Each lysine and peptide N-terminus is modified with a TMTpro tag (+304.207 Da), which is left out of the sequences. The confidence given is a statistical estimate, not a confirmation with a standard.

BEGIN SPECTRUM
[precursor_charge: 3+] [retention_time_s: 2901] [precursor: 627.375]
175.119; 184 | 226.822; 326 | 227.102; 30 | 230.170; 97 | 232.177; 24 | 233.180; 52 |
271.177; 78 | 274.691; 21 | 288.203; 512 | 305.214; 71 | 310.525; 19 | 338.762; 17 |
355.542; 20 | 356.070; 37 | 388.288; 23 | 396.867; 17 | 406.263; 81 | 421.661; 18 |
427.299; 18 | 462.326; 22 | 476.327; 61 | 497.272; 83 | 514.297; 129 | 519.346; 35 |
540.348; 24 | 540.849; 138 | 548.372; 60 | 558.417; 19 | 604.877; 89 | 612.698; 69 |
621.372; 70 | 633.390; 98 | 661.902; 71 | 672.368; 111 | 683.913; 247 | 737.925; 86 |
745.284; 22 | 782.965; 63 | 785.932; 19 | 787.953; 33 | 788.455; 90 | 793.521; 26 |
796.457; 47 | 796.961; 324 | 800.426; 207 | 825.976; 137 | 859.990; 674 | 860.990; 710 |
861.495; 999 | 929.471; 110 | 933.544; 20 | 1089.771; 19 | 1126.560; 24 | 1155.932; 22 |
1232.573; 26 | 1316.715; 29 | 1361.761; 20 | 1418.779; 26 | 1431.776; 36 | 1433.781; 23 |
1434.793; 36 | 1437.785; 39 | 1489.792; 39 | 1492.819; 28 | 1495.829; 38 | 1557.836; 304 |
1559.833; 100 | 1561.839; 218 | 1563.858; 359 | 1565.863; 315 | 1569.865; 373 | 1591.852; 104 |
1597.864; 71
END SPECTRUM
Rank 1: TLKEQGTPEIR, firm
Mods: only the fixed ones; Molecular formula: C70[13C]14H144N18[15N]4O25; Explained intensity: 31%; Backbone bonds with an ion: 9 of 10; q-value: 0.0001; Measured neutral mass: 1879.103 Da; Residues the ladder does not order: P8-E9
Marked peaks:
ion	m/z
y1+	175.119
y2-NH3+	271.177
y2+	288.203
tag ion	305.214
b1+	406.263
b3++	476.327
y4-NH3+	497.272
y4+	514.297
b2+	519.346
b4++	540.849
b5++	604.877
parent-H2O+++	621.372
b6++	633.390
y6+	672.368
b7++	683.913
y10++	737.925
b9-H2O++	787.953
b9++	796.961
y7+	800.426
y8+	929.471
y9+	1361.761

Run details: The protease here was trypsin. The peptides were measured on Orbitrap Fusion Lumos.